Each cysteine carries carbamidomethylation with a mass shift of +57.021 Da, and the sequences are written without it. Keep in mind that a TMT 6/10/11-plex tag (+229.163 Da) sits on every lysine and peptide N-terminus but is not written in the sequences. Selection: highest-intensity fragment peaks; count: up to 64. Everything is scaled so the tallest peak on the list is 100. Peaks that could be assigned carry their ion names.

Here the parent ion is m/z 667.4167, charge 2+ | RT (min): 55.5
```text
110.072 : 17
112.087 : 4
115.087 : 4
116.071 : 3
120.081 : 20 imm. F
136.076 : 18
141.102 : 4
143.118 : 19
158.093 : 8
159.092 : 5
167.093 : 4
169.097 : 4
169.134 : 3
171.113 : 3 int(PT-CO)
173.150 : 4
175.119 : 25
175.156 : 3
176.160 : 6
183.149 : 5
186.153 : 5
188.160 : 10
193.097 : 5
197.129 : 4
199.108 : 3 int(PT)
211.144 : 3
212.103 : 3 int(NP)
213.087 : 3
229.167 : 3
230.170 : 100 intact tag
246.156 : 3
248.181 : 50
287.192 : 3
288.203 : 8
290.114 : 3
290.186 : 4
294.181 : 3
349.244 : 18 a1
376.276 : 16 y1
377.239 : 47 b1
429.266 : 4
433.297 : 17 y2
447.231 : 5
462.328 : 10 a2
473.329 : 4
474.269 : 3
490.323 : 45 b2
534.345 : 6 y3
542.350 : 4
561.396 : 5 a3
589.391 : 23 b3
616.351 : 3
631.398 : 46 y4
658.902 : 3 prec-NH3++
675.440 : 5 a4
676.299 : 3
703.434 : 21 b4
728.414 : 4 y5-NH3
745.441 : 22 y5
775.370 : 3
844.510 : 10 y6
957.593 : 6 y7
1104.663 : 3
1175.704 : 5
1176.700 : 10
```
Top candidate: FLVNPTGK
ID confidence: 99%
Modifications: only the fixed ones
Calculated mass: 1332.8171 Da
Mass error: +1.3 ppm
Bond coverage: 7 of 7
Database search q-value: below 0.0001
Precursor neutral mass: 1332.819 Da
Residues whose order the peaks leave open: none

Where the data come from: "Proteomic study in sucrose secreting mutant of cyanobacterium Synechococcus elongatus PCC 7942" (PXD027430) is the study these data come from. organism=Synechococcus elongatus PCC 7942 = FACHB-805. Recorded for this sample: strain: PCC 7942. Cleavage enzyme: trypsin. Data acquired on Q Exactive HF.